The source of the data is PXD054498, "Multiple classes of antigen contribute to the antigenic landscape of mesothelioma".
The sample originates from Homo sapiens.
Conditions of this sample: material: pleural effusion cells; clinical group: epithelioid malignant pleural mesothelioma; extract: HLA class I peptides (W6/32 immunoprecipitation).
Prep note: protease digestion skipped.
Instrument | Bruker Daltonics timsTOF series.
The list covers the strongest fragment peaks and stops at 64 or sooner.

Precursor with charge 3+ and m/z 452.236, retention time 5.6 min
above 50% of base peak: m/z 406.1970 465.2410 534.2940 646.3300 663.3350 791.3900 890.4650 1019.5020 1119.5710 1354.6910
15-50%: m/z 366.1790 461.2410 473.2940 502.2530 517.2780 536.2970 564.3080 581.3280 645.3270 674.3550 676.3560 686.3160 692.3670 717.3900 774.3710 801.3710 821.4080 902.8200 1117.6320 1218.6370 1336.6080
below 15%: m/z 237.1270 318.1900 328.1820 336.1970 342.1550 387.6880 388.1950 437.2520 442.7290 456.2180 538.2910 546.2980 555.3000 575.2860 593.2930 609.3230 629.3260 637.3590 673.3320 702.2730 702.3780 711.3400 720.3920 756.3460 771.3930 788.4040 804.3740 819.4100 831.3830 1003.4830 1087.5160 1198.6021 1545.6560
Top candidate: HVVEVQEKSSGR
Conf.: 0.99
Calculated monoisotopic mass: 1353.7001 Da | Intensity explained: 55% | Cleavages seen: 7 of 11 | Protein match: F-actin-capping protein subunit beta (CAPZB, P47756) | Residues: 152-163 | Species: Homo sapiens
Peak labels: 318.1900 -> b3-H2O, 328.1820 -> int(VVE), 336.1970 -> b3, 387.6880 -> y7-NH3²⁺, 388.1950 -> y4-H2O, 406.1970 -> y4, 437.2520 -> a4, 465.2410 -> b4, 534.2940 -> y5, 546.2980 -> b5-H2O, 564.3080 -> b5, 609.3230 -> y11²⁺, 645.3270 -> y6-H2O, 663.3350 -> y6, 674.3550 -> b6-H2O, 692.3670 -> b6, 774.3710 -> y7-NH3, 791.3900 -> y7, 804.3740 -> b7-NH3, 821.4080 -> b7, 890.4650 -> y8, 1019.5020 -> y9, 1354.6910 -> precursor